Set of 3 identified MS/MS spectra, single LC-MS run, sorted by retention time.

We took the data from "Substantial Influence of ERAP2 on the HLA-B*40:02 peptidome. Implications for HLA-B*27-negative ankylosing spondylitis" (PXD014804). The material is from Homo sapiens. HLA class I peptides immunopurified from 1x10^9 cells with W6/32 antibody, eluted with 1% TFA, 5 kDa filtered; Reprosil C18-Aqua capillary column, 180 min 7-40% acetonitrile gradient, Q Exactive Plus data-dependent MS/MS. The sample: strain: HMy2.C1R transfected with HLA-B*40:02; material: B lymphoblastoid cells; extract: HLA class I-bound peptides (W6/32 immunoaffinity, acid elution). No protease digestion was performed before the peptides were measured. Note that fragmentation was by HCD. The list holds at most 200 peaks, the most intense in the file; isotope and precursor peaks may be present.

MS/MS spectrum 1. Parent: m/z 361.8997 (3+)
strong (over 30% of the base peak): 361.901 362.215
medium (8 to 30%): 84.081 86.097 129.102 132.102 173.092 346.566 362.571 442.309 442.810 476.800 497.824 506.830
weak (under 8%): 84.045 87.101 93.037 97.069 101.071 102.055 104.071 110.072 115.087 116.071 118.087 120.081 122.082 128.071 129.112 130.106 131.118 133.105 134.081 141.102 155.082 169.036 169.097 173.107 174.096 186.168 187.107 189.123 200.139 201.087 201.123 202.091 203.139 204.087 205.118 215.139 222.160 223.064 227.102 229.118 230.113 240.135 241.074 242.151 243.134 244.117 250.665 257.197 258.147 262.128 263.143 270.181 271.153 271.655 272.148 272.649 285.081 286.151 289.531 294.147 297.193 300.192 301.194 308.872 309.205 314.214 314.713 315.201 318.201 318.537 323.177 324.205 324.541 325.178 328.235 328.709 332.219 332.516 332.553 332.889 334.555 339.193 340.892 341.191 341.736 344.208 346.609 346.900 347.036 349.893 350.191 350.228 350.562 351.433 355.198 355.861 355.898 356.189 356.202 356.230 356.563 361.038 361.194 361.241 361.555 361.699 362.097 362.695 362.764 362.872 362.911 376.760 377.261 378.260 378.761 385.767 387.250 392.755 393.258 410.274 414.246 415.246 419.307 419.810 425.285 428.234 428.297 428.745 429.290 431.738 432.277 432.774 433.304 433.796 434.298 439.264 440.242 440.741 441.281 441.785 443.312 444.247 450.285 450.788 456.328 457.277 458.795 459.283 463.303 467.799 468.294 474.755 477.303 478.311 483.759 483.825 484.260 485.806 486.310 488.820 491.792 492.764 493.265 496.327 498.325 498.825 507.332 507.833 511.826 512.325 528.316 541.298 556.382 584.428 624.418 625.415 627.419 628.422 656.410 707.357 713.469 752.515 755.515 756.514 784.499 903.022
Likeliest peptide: AEKKAKKPAL (very strong, 99%)
PTMs: none | Precursor mass error: -3.6 ppm | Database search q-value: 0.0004 | Order not fixed by the main ion series: none
Explained peaks: 132.102 y(1); 203.139 y(2); 300.192 y(3); 556.382 y(5); 627.419 y(6); 314.214 y(6) 2+; 755.515 y(7); 378.260 y(7) 2+; 442.309 y(8) 2+; 506.830 y(9) 2+; 201.087 b(2); 457.277 b(4); 528.316 b(5); 656.410 b(6); 328.709 b(6) 2+; 784.499 b(7); 392.755 b(7) 2+; 441.281 b(8) 2+; 476.800 b(9) 2+; 410.274 y(4)-H2O; 270.181 y(5)-NH3 2+; 433.796 y(8)-NH3 2+; 497.824 y(9)-H2O 2+; 439.264 b(4)-H2O; 432.277 b(8)-H2O 2+; 467.799 b(9)-H2O 2+; 173.092 a(2); 756.514 a(7); 355.898 p-H2O 3+; 361.901 p 3+; 141.102 int. PA-CO; 169.097 int. PA; 200.139 int. KA; 257.197 int. KK; 297.193 int. KPA; 328.235 int. KKA; 425.285 int. AKKP; 456.328 int. KKAK; 84.045 imm E-H2O; 84.081 imm K-NH3; 86.097 imm L/I; 102.055 imm E; 87.101 imm L/I isotope; 133.105 y(1) isotope; 174.096 a(2) isotope; 202.091 b(2) isotope; 301.194 y(3) isotope; 314.713 y(6) 2+ isotope; 356.230 p-H2O 3+ isotope; 356.563 p-H2O 3+ 2nd isotope; 378.761 y(7) 2+ isotope; 393.258 b(7) 2+ isotope; 434.298 y(8)-NH3 2+ isotope; 441.785 b(8) 2+ isotope; 442.810 y(8) 2+ isotope; 443.312 y(8) 2+ 2nd isotope; 477.303 b(9) 2+ isotope; 498.325 y(9)-H2O 2+ isotope; 498.825 y(9)-H2O 2+ 2nd isotope; 507.332 y(9) 2+ isotope; 507.833 y(9) 2+ 2nd isotope; 628.422 y(6) isotope

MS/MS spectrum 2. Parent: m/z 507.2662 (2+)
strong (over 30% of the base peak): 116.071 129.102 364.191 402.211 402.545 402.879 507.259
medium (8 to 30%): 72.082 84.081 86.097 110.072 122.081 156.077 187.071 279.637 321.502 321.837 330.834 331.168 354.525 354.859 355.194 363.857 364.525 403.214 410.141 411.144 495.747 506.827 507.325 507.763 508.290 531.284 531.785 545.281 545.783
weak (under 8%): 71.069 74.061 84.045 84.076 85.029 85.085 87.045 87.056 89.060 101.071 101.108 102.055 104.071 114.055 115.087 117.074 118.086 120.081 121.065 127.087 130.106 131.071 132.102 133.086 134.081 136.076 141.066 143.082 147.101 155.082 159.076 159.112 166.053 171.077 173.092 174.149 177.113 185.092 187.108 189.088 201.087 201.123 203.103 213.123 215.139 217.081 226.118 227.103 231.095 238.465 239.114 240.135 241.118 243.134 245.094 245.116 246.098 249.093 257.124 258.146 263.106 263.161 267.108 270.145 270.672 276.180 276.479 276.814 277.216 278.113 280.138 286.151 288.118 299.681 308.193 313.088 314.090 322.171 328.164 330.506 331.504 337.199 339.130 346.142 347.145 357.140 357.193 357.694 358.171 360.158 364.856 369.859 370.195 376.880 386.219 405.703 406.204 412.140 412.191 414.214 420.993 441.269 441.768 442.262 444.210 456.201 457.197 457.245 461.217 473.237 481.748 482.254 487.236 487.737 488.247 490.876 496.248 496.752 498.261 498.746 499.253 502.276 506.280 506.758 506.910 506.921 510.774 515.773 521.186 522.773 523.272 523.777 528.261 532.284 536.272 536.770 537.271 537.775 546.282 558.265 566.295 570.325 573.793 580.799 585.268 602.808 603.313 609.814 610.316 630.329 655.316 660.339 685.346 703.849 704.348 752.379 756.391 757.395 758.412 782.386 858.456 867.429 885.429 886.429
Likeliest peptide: KEADLVTTH (strong, 90%)
PTMs: none | Precursor mass error: -1.1 ppm | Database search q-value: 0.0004 | Order not fixed by the main ion series: none
Explained peaks: 156.077 y(1); 257.124 y(2); 358.171 y(3); 457.245 y(4); 570.325 y(5); 685.346 y(6); 756.391 y(7); 885.429 y(8); 258.146 b(2); 444.210 b(4); 858.456 b(8); 239.114 y(2)-H2O; 867.429 y(8)-H2O; 240.135 b(2)-H2O; 241.118 b(2)-NH3; 270.145 b(5)-H2O 2+; 101.108 a(1); 498.261 p-H2O 2+; 498.746 p-NH3 2+; 72.082 imm V; 74.061 imm T; 84.045 imm E-H2O; 84.081 imm K-NH3; 86.097 imm L/I; 102.055 imm E; 110.072 imm H; 85.085 imm K-NH3 isotope; 757.395 y(7) isotope; 886.429 y(8) isotope

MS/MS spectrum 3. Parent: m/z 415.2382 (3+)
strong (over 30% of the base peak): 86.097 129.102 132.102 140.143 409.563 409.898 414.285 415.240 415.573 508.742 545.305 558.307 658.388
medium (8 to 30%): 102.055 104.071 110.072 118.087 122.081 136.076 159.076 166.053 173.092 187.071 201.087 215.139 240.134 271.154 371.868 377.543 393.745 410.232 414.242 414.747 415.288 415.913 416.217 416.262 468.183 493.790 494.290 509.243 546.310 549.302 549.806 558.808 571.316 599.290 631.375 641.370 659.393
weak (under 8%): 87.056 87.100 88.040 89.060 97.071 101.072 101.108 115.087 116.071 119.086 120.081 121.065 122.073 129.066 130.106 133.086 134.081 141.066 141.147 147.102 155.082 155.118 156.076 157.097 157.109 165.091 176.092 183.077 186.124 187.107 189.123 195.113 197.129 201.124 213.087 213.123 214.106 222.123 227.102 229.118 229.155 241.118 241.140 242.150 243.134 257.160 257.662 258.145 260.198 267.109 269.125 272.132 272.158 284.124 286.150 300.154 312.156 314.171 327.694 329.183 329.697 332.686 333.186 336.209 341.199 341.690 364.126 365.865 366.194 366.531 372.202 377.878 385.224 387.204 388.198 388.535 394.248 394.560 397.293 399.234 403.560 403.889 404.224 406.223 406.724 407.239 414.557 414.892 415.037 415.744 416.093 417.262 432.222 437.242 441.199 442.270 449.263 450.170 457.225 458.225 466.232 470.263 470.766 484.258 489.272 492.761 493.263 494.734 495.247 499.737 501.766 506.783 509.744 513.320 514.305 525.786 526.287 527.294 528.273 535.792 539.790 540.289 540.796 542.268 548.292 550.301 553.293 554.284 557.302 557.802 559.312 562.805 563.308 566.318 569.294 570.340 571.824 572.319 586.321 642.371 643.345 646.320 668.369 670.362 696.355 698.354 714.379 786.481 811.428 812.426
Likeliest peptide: KEAEKLERQL (very strong, 99%)
PTMs: none | Precursor mass error: -0.3 ppm | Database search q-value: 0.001 | Order not fixed by the main ion series: E7-Q9
Explained peaks: 132.102 y(1); 545.305 y(4); 658.388 y(5); 329.697 y(5) 2+; 786.481 y(6); 393.745 y(6) 2+; 493.790 y(8) 2+; 558.307 y(9) 2+; 258.145 b(2); 329.183 b(3); 458.225 b(4); 586.321 b(5); 242.150 y(2)-H2O; 243.134 y(2)-NH3; 399.234 y(3)-NH3; 527.294 y(4)-H2O; 528.273 y(4)-NH3; 641.370 y(5)-NH3; 449.263 y(7)-H2O 2+; 549.302 y(9)-H2O 2+; 240.134 b(2)-H2O; 241.118 b(2)-NH3; 121.065 b(2)-NH3 2+; 312.156 b(3)-NH3; 441.199 b(4)-NH3; 569.294 b(5)-NH3; 341.199 b(6)-H2O 2+; 341.690 b(6)-NH3 2+; 811.428 b(7)-NH3; 548.292 b(9)-NH3 2+; 101.108 a(1); 409.563 p-NH3 3+; 415.240 p 3+; 173.092 int. EA-CO; 183.077 int. EA-H2O; 201.087 int. EA; 286.150 int. ER; 442.270 int. AEKL; 86.097 imm L/I; 101.072 imm Q; 102.055 imm E; 87.100 imm L/I isotope; 241.140 b(2)-H2O isotope; 394.248 y(6) 2+ isotope; 409.898 p-NH3 3+ isotope; 410.232 p-NH3 3+ 2nd isotope; 415.573 p 3+ isotope; 494.290 y(8) 2+ isotope; 546.310 y(4) isotope; 549.806 y(9)-H2O 2+ isotope; 558.808 y(9) 2+ isotope; 559.312 y(9) 2+ 2nd isotope; 642.371 y(5)-NH3 isotope; 659.393 y(5) isotope; 812.426 b(7)-NH3 isotope